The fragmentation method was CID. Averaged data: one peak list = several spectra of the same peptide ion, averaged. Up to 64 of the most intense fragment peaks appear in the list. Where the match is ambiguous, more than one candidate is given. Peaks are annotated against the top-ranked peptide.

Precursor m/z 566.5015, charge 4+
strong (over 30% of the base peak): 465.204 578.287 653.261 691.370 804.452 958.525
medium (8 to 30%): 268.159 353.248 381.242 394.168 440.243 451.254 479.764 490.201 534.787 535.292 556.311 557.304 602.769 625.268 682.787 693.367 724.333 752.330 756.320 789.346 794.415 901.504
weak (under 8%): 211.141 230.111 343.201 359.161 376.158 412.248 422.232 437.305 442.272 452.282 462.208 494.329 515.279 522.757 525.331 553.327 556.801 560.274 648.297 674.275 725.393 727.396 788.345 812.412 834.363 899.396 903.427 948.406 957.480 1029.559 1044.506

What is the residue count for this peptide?
Peptide length = 18 residues.

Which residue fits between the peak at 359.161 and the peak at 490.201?
The two peaks differ by 131.040; this matches methionine (M), residue mass 131.040.

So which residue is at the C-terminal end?
Arginine, R.

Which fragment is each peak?
y3: 343.201
y4: 442.272
y5: 556.311
y6: 693.367
y7: 794.415
y8: 957.480
y9: 1044.506
y9^2: 522.757
y10^2: 602.769
y11^2: 682.787
y12^2: 756.320
b3: 359.161
b4: 490.201
b5: 653.261
b6: 752.330
b7: 899.396
y11-17^2: 674.275
a4: 462.208
a5: 625.268
a6: 724.333
VAP internal: 268.159
MYV internal: 394.168

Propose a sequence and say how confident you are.
RSDMYVFC(+57.02)C(+57.02)SYTHNVAPR
P(correct): 0.99

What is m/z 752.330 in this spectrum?
mz=752.330; ion=b6; description=the first 6 residues (RSDMYV), charge 1+

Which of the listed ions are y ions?
y3, y4, y5, y6, y7, y8, y9, y10, y11 and y12.

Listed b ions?
b3, b4, b5, b6 and b7.